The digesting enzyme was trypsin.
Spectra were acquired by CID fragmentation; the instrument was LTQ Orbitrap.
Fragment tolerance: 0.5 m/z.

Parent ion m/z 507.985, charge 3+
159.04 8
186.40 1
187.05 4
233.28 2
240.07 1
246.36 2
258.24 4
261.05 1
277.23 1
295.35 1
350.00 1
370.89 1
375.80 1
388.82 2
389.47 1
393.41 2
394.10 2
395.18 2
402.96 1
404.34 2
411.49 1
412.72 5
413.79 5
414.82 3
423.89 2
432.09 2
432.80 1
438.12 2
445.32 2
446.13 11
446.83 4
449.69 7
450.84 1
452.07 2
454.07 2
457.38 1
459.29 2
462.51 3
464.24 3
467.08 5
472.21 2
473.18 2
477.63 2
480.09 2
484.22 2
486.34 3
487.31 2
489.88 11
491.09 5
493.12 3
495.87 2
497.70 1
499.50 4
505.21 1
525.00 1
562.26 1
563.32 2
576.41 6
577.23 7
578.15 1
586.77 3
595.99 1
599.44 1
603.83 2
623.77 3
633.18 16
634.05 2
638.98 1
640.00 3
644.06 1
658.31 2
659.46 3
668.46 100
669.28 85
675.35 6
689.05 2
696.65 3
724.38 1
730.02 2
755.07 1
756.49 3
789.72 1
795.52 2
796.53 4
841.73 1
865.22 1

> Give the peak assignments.
246.36: y2, 472.21: y4, 462.51: y8++, 576.41: y10++, 633.18: y11++, 668.46: y12++, 446.13: y12+++, 187.05: b2, 258.24: b3, 413.79: b8++, 159.04: a2

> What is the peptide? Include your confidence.
1) SVALLDKVSHLIVK (confidence 99%)

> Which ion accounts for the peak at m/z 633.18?
The peak at m/z 633.18 comes from y11++, that is, the last 11 residues (LLDKVSHLIVK), charge 2+.

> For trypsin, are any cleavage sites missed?
1 missed: after K7.

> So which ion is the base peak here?
m/z: 668.46 | Ion: y12++ | Description: the last 12 residues (ALLDKVSHLIVK), charge 2+

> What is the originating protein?
Proteasome regulatory non-ATP-ase subunit 5 (Tb10.70.6360, Q38C86), residues 449 to 462.